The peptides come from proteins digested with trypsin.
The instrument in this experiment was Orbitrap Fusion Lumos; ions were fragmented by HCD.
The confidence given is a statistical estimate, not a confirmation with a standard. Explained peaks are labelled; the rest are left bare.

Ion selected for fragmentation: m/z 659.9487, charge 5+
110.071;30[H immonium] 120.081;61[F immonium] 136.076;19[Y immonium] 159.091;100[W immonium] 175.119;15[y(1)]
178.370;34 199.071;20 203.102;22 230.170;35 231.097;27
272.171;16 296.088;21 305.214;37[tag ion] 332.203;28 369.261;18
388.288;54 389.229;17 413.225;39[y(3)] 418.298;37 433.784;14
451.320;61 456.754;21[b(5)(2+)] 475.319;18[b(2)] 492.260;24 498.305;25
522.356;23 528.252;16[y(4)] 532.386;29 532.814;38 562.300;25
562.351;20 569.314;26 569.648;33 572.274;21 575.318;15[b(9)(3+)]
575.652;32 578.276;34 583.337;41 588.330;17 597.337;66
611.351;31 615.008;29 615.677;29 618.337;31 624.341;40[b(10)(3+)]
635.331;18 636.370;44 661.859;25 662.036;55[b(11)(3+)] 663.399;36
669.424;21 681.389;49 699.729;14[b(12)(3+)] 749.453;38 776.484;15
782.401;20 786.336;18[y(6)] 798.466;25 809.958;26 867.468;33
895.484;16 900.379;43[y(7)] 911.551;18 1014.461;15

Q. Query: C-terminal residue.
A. Arginine, written R.

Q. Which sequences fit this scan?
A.
1. [TMTpro]-GIWHNYDK[TMTpro]TFLIWINEEDHTR: 0.98

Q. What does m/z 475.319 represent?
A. At m/z 475.319: b(2), corresponding to the first 2 residues (GI), charge 1+.

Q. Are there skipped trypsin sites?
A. Cleavage did not occur after K8; the total is 1.